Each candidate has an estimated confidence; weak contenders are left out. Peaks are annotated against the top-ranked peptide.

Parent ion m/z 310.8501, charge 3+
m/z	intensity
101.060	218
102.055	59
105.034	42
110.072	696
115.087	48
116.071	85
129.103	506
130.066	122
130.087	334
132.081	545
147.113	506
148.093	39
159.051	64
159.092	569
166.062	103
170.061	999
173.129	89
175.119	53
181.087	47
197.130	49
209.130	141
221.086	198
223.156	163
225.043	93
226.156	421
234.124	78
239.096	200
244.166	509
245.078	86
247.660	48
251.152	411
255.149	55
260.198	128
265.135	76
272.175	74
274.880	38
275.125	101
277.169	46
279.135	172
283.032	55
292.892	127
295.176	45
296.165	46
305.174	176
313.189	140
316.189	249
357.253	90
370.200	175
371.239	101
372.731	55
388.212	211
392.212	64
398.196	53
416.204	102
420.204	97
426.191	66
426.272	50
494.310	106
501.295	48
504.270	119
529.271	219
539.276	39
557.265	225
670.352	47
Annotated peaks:
H immonium: 110.072
y1-18: 129.103
y1-17: 130.087
y1: 147.113
W immonium: 159.092
y2-18: 226.156
y2: 244.166
y4(2+): 247.660
a2: 272.175
prec-17(3+): 305.174
y5(2+): 316.189
y3: 357.253
y6(2+): 372.731
internal-LHH: 388.212
y4: 494.310
internal-LHHL: 501.295
Putative IDs:
- WLHHLPK, 99%
Mods: none; Chemical formula: C46H67N13O8; Precursor error: +5.3 ppm; Intensity explained: 42%; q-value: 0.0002; Protein: Cytochrome c mitochondrial import factor CYC2 (CYC2, P38909); Protein's organism: Saccharomyces cerevisiae; Neutral mass: 929.528 Da

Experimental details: Sample organism: Saccharomyces cerevisiae. Experimental condition: material: mitochondria; genotype: fmp40 deletion; method: Orbitrap Exploris 480, DDA positive mode. Protein cleavage by trypsin. Fragmentation was done with HCD.